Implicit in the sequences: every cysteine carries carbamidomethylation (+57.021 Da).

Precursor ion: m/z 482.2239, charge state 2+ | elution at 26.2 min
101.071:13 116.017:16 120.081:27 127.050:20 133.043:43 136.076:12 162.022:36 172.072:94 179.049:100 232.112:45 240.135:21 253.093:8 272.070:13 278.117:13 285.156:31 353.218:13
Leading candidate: GNLLQCVC, very strong
PTMs: only the fixed ones; Theoretical neutral mass: 962.4314 Da; Bond coverage: 4 of 7; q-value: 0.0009; Source protein: Fibronectin (Fn1, P11276); Position in protein: 254-261; Taxon: Mus musculus; Specificity: one end was not made by the enzyme
What each peak is: 179.049 y1, 278.117 y2, 172.072 b2, 285.156 b3, 101.071 Q immonium, 133.043 C(cam) immonium

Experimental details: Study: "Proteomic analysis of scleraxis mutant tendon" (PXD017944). The sample under study is from Mus musculus. Recorded for this sample: material: plantaris tendon; genotype: wild type; treatment: mechanical overload; time: 14 days overload; extract: 4 M guanidine-HCl soluble fraction. Cleaved with trypsin. MS/MS acquired on Q Exactive.